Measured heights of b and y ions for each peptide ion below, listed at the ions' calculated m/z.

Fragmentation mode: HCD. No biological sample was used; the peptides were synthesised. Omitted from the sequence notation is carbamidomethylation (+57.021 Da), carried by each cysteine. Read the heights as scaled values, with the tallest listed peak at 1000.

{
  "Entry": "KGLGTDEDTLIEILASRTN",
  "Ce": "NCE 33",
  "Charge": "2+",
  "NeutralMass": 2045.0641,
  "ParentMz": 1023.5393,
  "msms": [[133.061, 51, "y1"], [186.124, 116, "b2"], [234.108, 61, "y2"], [299.208, 331, "b3"], [356.229, 242, "b4"], [390.210, 110, "y3"], [457.277, 200, "b5"], [459.214, 39, "b9++"], [477.242, 291, "y4"], [548.279, 671, "y5"], [572.298, 537, "b11++"], [572.304, 537, "b6"], [636.820, 73, "b12++"], [661.363, 759, "y6"], [693.362, 24, "b13++"], [701.346, 172, "b7"], [774.447, 632, "y7"], [816.373, 440, "b8"], [903.489, 1000, "y8"], [906.989, 164, "b17++"], [917.421, 134, "b9"], [957.513, 106, "b18++"], [959.492, 68, "y18++"], [1016.573, 680, "y9"], [1030.505, 243, "b10"], [1129.658, 391, "y10"], [1143.589, 205, "b11"], [1230.705, 566, "y11"], [1272.632, 168, "b12"], [1345.732, 289, "y12"], [1385.716, 62, "b13"], [1474.775, 141, "y13"], [1589.802, 38, "y14"]]
}

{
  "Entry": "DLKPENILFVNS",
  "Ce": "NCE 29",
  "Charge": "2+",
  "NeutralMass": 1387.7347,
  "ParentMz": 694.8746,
  "msms": [[106.050, 41, "y1"], [220.093, 1000, "y2"], [229.118, 55, "b2"], [319.161, 285, "y3"], [349.179, 21, "b6++"], [357.213, 70, "b3"], [405.721, 231, "b7++"], [462.263, 502, "b8++"], [466.230, 117, "y4"], [535.798, 203, "b9++"], [579.314, 36, "y5"], [583.309, 52, "b5"], [585.332, 43, "b10++"], [697.352, 256, "b6"], [810.436, 807, "b7"], [923.520, 975, "b8"], [1032.536, 51, "y9"], [1070.588, 802, "b9"], [1160.631, 33, "y10"], [1169.656, 346, "b10"]]
}

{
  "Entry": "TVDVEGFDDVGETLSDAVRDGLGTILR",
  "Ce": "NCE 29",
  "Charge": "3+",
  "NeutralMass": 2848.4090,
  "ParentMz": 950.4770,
  "msms": [[175.119, 194, "y1"], [201.123, 451, "b2"], [316.150, 895, "b3"], [415.219, 176, "b4"], [544.261, 82, "b5"], [585.851, 132, "y11++"], [729.462, 408, "y7"], [793.947, 158, "y15++"], [886.979, 746, "y17++"], [936.513, 454, "y18++"], [994.026, 396, "y19++"], [1051.540, 551, "y20++"], [1125.074, 166, "y21++"], [1153.585, 1000, "y22++"], [1218.106, 734, "y23++"], [1267.640, 112, "y24++"], [1325.154, 423, "y25++"]]
}

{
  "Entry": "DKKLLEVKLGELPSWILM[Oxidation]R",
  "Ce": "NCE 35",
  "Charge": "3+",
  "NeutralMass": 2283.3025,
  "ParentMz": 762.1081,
  "msms": [[175.119, 500, "y1"], [244.129, 605, "b2"], [322.154, 95, "y2"], [367.705, 22, "y5++"], [372.224, 344, "b3"], [435.238, 270, "y3"], [459.747, 708, "y7++"], [477.803, 96, "b8++"], [485.308, 503, "b4"], [516.289, 69, "y8++"], [534.345, 129, "b9++"], [548.323, 243, "y4"], [562.856, 88, "b10++"], [598.392, 254, "b5"], [627.377, 208, "b11++"], [683.919, 236, "b12++"], [727.435, 190, "b6"], [729.911, 117, "y12++"], [734.402, 239, "y5"], [779.445, 58, "y13++"], [821.434, 298, "y6"], [826.503, 268, "b7"], [843.966, 40, "y14++"], [900.508, 108, "y15++"], [918.487, 1000, "y7"], [925.543, 68, "b16++"], [954.598, 65, "b8"], [957.050, 97, "y16++"], [1021.098, 77, "y17++"], [1031.571, 119, "y8"], [1067.682, 51, "b9"], [1124.704, 37, "b10"], [1160.613, 40, "y9"], [1217.635, 195, "y10"], [1253.746, 50, "b11"], [1330.719, 48, "y11"]]
}

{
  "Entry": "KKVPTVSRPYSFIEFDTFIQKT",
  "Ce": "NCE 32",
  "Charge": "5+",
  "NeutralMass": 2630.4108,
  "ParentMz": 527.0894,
  "msms": [[120.066, 110, "y1"], [129.102, 956, "b2++"], [245.155, 60, "y4++"], [248.160, 342, "y2"], [257.197, 80, "b2"], [318.689, 73, "y5++"], [356.266, 272, "b3"], [369.213, 117, "y6++"], [376.219, 193, "y3"], [464.266, 91, "b12+++"], [489.303, 351, "y4"], [621.324, 107, "y10++"], [622.362, 235, "b11++"], [636.372, 208, "y5"], [695.896, 1000, "b12++"], [737.419, 98, "y6"], [752.438, 645, "b13++"], [816.959, 724, "b14++"], [890.493, 143, "b15++"], [948.007, 108, "b16++"]]
}